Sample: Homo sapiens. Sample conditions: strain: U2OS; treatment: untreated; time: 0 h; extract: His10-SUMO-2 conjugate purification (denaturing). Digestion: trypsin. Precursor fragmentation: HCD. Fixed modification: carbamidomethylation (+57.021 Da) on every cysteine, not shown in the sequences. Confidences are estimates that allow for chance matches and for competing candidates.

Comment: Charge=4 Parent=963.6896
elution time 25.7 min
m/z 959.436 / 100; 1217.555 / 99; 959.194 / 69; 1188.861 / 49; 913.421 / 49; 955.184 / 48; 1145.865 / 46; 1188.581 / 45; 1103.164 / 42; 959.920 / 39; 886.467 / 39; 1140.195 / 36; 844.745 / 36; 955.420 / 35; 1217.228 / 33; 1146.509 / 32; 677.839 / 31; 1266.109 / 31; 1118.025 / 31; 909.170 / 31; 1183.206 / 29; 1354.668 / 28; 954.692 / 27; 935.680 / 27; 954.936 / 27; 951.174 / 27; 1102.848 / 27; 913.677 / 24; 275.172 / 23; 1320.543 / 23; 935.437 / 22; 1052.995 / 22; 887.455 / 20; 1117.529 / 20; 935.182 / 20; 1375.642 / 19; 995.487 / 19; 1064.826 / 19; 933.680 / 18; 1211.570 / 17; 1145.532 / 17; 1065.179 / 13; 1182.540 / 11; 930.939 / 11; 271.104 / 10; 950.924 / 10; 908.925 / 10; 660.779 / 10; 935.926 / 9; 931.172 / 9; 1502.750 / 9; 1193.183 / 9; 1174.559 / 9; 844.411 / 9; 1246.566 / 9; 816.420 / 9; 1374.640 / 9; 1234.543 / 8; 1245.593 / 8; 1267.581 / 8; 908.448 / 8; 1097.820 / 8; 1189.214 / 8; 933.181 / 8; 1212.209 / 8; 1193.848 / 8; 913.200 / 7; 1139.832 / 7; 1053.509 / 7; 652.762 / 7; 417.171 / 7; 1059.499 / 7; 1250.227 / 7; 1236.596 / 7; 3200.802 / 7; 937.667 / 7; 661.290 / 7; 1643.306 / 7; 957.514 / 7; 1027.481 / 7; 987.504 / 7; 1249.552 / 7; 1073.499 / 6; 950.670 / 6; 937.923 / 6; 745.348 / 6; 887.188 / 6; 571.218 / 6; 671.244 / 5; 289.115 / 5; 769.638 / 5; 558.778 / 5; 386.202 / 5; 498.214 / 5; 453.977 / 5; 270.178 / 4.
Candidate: NSSQQDNSSRESPSLEDEETKKEEETPKQEEQK as its M+1 isotope, 0.90
Mods: none
Matched intensity: 37%
Backbone bonds with an ion: 15 of 32
Protein: Remodeling and spacing factor 1 (RSF1, Q96T23)
Position in protein: 216-248
Species: Homo sapiens
What each peak is: b(3)-H2O (271.104), y(2) (275.172), b(3) (289.115), y(3)-H2O (386.202), b(4) (417.171), y(9)++ (558.778), b(12)++ (660.779), y(18)+++ (745.348), y(21)+++ (844.411), y(21)+++ 13C (844.745), y(7) (886.467), b(25)+++ (955.420), p-NH3++++ (959.194), y(8) (987.504), y(16)++ (995.487), y(17)++ (1052.995), y(28)+++ (1102.848), y(18)++ (1117.529), y(18)++ 13C (1118.025), y(29)+++ (1145.532), y(29)+++ 13C (1145.865), y(31)+++ (1217.228), y(31)+++ 13C (1217.555), y(10) (1245.593), y(21)++ (1266.109), b(12) (1320.543), y(11) (1374.640), y(11) 13C (1375.642), y(12) (1502.750)